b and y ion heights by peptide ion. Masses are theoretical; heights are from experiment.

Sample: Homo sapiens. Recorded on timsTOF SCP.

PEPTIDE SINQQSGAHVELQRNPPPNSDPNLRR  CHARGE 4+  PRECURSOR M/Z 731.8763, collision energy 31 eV
315.17	15	b3
328.20	87	y5^2
443.22	69	b4
444.30	43	y3
571.28	60	b5
631.83	60	y11^2
655.40	29	y5
658.32	30	b6
715.34	28	b7
857.46	39	y7
1135.55	100	b21^2

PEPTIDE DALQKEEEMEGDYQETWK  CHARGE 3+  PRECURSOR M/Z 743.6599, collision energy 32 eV
300.16	77	b3
333.19	41	y2
346.17	84	y5^2
427.71	79	y6^2
428.21	96	b4
434.24	70	y3
472.22	82	b8^2
485.22	84	y7^2
513.73	68	y8^2
537.74	51	b9^2
556.31	56	b5
563.28	100	y4
578.25	88	y9^2
602.26	65	b10^2
643.77	87	y10^2
685.35	41	b6
688.29	40	b12^2
691.34	51	y5
708.29	40	y11^2
814.39	74	b7
854.40	52	y6
901.38	55	y14^2
943.44	78	b8
948.89	86	b16^2
965.41	66	y15^2
969.43	56	y7
1021.95	63	y16^2
1026.45	72	y8
1074.48	30	b9
1155.50	16	y9
1203.52	49	b10

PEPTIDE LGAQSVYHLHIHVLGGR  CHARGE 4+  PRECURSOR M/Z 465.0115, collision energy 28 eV
242.15	41	b3
319.69	100	y6^2
402.25	82	y4
444.76	78	y8^2
501.30	89	y9^2
501.31	42	y5
569.83	50	y10^2
638.37	96	y6
651.36	88	y11^2
700.90	91	y12^2
751.46	86	y7
808.44	68	y14^2
856.43	7	b8
888.52	37	y8
1001.60	51	y9
1106.57	46	b10

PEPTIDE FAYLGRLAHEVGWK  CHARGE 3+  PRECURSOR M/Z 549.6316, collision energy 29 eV
219.11	60	b2
378.20	89	y6^2
382.18	70	b3
390.21	71	y3
489.28	12	y4
576.82	71	y10^2
579.81	58	b10^2
618.32	49	y5
633.36	77	y11^2
657.85	61	b12^2
714.89	100	y12^2
750.41	61	y13^2
750.89	91	b13^2
755.38	65	y6
1152.63	6	y10

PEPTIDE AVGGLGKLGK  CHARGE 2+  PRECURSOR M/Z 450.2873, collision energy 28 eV
228.13	30	b3
285.16	46	b4
317.22	39	y3
445.31	59	y4
502.33	63	y5
583.36	11	b7
615.42	20	y6
672.44	52	y7
696.44	28	b8
729.46	100	y8
753.46	18	b9
828.53	27	y9

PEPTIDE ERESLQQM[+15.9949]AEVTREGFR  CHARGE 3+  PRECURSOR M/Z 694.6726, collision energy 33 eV
432.74	90	y7^2
436.22	62	b7^2
508.25	33	y4
509.73	74	b8^2
532.78	56	y9^2
609.77	100	b10^2
615.31	97	b5
734.35	81	y12^2
743.37	58	b6
790.90	26	y13^2
834.41	80	y14^2
864.47	58	y7
871.43	32	b7
898.93	77	y15^2
1218.54	63	b10

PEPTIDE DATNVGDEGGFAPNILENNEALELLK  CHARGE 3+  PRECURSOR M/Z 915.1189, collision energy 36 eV
288.12	42	b3
402.16	30	b4
501.23	46	b5
558.25	28	b6
615.41	26	y5
673.28	33	b7
802.32	29	b8
805.44	43	y14^2
840.96	34	y15^2
859.34	13	b9
914.50	41	y16^2
916.36	22	b10
971.52	100	y18^2
1036.04	39	y19^2
1063.43	19	b11
1122.06	25	y21^2
1134.47	21	b12
1231.52	31	b13

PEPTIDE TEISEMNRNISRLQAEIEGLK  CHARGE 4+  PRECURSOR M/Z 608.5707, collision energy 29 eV
231.10	71	b2
317.22	53	y3
344.18	100	b3
559.34	53	y5
887.48	81	y8

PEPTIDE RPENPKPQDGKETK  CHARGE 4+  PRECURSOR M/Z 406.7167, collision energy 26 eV
339.18	69	y6^2
383.20	62	b3
497.25	83	b4
562.32	65	y5
594.30	68	b5
621.33	34	y11^2
677.35	100	y6
722.39	55	b6
902.46	49	y8

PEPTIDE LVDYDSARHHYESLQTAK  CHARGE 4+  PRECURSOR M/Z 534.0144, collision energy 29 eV
319.20	78	y3
324.19	79	y6^2
529.26	87	b9^2
538.77	100	y9^2
560.34	32	y5
597.79	70	b10^2
607.30	77	y10^2
647.37	8	y6
764.39	82	y13^2
776.41	75	y7
821.90	77	y14^2
939.48	33	y8
960.95	70	y16^2

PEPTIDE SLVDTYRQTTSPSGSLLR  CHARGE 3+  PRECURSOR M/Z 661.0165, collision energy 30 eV
201.12	65	b2
300.19	35	b3
365.22	61	y7^2
401.29	73	y3
408.73	100	y8^2
516.27	71	b5
632.37	43	y6
729.43	21	y7
816.46	42	y8
841.43	76	y15^2
890.96	58	y16^2
1252.62	47	b11

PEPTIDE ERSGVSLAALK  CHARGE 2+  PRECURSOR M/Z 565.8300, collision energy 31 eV
260.20	20	y2
286.15	6	b2
331.23	27	y3
373.18	3	b3
402.27	15	y4
430.20	5	b4
515.36	7	y5
529.27	17	b5
602.39	11	y6
616.30	22	b6
701.46	2	y7
729.39	30	b7
758.48	3	y8
800.43	44	b8
845.51	2	y9
871.46	100	b9
984.55	24	b10
1001.61	3	y10

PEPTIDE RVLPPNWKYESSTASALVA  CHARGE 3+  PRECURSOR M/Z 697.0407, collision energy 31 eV
339.21	100	b6^2
369.26	80	b3
466.31	86	b4
642.35	73	b10^2
677.41	29	b6
685.86	76	b11^2
806.43	70	y9
858.94	59	b15^2
894.46	81	b16^2
951.00	92	b17^2

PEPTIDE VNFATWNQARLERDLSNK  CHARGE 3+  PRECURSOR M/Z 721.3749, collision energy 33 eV
361.19	100	b3
432.22	58	b4
461.27	42	y4
722.39	74	y12^2
865.95	44	y14^2
901.47	59	y15^2
975.00	44	y16^2
1032.02	41	y17^2
1032.49	65	b9